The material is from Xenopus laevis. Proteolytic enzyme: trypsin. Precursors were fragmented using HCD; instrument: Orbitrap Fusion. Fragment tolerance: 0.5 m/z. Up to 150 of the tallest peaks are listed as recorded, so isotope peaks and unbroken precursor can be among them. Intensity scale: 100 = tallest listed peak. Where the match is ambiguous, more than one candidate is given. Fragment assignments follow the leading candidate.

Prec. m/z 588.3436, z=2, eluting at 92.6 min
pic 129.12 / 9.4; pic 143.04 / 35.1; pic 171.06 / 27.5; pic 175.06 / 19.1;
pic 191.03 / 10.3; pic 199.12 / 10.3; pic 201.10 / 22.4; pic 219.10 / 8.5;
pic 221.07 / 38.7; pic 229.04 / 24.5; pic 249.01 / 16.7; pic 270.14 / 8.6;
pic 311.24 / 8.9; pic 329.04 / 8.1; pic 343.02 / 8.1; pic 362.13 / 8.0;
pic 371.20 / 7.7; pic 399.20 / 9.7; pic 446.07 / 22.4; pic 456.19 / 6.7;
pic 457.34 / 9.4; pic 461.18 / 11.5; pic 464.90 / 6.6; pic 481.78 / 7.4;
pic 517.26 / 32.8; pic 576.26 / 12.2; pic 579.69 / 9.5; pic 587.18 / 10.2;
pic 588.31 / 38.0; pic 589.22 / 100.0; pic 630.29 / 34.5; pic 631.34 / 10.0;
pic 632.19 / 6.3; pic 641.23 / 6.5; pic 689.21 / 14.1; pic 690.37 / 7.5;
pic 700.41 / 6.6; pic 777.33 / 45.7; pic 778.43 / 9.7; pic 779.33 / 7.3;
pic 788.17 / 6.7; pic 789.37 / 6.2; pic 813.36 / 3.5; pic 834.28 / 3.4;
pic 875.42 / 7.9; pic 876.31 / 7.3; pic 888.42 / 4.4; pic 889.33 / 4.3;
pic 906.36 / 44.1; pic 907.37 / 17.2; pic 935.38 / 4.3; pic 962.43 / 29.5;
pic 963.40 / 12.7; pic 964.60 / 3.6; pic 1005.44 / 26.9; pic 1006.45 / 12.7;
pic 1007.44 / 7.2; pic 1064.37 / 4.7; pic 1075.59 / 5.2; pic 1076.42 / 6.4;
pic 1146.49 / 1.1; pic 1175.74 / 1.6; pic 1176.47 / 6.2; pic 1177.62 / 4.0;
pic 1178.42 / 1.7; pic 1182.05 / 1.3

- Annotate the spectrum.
  143.04 is a2 | 171.06 is b2 | 175.06 is y1 | 229.04 is y2-NH3 | 270.14 is b3 | 371.20 is a4 | 399.20 is b4 | 446.07 is y4 | 517.26 is y5 | 630.29 is y6 | 631.34 is y6 iso1 | 641.23 is b6-H2O | 777.33 is y7 | 778.43 is y7 iso1 | 888.42 is y8-H2O | 906.36 is y8 | 907.37 is y8 iso1 | 1005.44 is y9 | 1006.45 is y9 iso1

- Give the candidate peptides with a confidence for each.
  AVVEFLASLAR (prob. 0.99)

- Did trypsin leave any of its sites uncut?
  There are none.

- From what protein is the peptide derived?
  Chromatin assembly factor 1 subunit B (chaf1b.L, Q07CZ6), residues 53 to 63.